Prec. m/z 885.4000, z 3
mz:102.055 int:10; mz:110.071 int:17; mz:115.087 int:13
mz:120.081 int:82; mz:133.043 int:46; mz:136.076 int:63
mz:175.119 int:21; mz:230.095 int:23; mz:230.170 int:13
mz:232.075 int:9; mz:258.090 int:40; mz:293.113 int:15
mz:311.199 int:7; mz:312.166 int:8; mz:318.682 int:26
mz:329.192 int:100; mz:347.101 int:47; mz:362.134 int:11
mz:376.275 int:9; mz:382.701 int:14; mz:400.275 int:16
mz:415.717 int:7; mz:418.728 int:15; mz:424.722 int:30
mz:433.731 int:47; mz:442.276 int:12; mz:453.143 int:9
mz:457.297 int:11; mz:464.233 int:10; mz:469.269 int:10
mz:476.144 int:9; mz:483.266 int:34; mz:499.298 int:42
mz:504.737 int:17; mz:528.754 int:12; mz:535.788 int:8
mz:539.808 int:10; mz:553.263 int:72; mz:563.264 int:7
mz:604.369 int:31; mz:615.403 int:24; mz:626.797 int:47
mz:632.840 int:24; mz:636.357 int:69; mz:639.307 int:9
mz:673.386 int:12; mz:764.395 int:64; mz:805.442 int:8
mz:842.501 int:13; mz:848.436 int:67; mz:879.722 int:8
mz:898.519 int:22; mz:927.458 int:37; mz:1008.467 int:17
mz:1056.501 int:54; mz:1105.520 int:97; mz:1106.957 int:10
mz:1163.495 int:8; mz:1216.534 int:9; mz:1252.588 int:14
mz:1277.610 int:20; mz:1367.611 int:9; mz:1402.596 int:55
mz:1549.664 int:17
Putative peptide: [TMT6plex]-GIGFC[Carbamidomethyl]YEC[Carbamidomethyl]ADFPC[Carbamidomethyl]PDHGLPGR
Probability: 99%
Competing matches: none
Chemical formula: C113[13C]4H169N30[15N]O34S3 | Theoretical neutral mass: 2653.1715 Da | Precursor error: +2.5 ppm | Backbone bonds with an ion: 17 of 20
Assigned peaks:
175.119 y1
329.192 y3
442.276 y4
499.298 y5
636.357 y6
318.682 y6++
848.436 y8
424.722 y8++
1008.467 y9
504.737 y9++
1105.520 y10
553.263 y10++
1252.588 y11
626.797 y11++
1367.611 y12
400.275 b2
457.297 b3
604.369 b4
764.395 b5
927.458 b6
1056.501 b7
1216.534 b8
1402.596 b10
1549.664 b11
1106.957 b17++
1163.495 b18++
312.166 y3-NH3
415.717 y8-H2O++
879.722 precursor-NH3+++
230.095 internal PC[Carbamidomethyl]-CO
232.075 internal C[Carbamidomethyl]A
258.090 internal PC[Carbamidomethyl]
293.113 internal YE
347.101 internal C[Carbamidomethyl]AD
453.143 internal C[Carbamidomethyl]YE
476.144 internal EC[Carbamidomethyl]AD
102.055 Imm-E
110.071 Imm-H
120.081 Imm-F
133.043 Imm-C(cam)
136.076 Imm-Y
230.170 tag ion

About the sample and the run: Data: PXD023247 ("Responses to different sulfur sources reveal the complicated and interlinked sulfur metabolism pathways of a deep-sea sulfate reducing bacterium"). The sample was sourced from Oceanidesulfovibrio marinus. Experimental condition: run type: fraction series; strain: CS1; material: cells. Digested with trypsin. The mass spectrometer used was Q Exactive Plus, with HCD as the fragmentation method.